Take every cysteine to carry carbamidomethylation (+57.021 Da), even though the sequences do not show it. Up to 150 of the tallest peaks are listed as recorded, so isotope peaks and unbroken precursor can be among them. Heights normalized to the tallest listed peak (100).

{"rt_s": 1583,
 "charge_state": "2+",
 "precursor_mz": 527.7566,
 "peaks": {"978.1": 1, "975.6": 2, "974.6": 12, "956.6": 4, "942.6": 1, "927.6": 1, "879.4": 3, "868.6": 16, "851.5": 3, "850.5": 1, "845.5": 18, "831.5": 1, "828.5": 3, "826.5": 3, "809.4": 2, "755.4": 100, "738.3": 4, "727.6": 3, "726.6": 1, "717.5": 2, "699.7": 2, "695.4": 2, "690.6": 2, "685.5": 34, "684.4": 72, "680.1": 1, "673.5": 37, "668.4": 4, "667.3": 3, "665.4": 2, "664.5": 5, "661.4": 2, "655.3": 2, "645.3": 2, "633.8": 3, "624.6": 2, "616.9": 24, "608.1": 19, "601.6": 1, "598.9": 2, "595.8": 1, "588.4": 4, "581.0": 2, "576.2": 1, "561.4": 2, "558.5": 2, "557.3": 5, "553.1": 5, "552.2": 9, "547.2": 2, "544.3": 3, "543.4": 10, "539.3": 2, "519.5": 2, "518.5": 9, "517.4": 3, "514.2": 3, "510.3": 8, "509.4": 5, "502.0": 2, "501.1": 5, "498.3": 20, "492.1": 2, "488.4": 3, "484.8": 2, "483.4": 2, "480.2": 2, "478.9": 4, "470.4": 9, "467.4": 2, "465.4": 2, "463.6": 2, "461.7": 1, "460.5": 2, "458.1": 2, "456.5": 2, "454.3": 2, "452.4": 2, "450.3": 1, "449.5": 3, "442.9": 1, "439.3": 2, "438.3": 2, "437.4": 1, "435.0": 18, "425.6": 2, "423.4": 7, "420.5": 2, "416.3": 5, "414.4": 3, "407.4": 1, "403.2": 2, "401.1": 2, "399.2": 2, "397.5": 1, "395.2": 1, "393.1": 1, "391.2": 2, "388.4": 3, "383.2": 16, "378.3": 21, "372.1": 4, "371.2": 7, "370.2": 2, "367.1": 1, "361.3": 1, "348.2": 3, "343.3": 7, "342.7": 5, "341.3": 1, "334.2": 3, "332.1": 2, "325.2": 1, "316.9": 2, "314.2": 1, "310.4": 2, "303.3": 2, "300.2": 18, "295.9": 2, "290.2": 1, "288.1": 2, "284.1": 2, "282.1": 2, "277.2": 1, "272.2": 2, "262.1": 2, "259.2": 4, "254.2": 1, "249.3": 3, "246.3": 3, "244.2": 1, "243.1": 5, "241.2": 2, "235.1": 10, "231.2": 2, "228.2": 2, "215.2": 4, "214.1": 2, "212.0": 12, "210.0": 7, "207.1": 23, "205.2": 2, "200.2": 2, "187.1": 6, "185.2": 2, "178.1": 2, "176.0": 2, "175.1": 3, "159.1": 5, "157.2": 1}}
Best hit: DAIAWDHAR - almost certain
PTMs: none
Calculated mass: 1053.4992 Da
Precursor mass error: -0.5 ppm
Intensity explained: 44%
Observed mass: 1053.499 Da
Residues the ladder does not order: none
Annotated peaks: y1+ at 175.1, y2+ at 246.3, y3+ at 383.2, y4+ at 498.3, y5+ at 684.4, y6+ at 755.4, y6++ at 378.3, y7+ at 868.6, y7++ at 435.0, y8++ at 470.4, b2+ at 187.1, b3+ at 300.2, b4+ at 371.2, b5+ at 557.3, y5-NH3+ at 667.3, y6-NH3+ at 738.3, b5-H2O+ at 539.3, parent-H2O++ at 518.5, y5+ iso1 at 685.5

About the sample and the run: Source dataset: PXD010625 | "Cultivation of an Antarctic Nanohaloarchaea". Sample details: run type: fraction series; organism: Candidatus Nanohaloarchaeum antarcticus with Halorubrum lacusprofundi (enrichment co-culture); material: cells (whole cell protein extract); extract: SDS-PAGE gel slice, in-gel trypsin digest; fraction: gel slice above 315 kDa. Protease used: trypsin. Data were collected on Orbitrap Fusion Lumos. Fragment masses are of low resolution, good to about 0.5 m/z.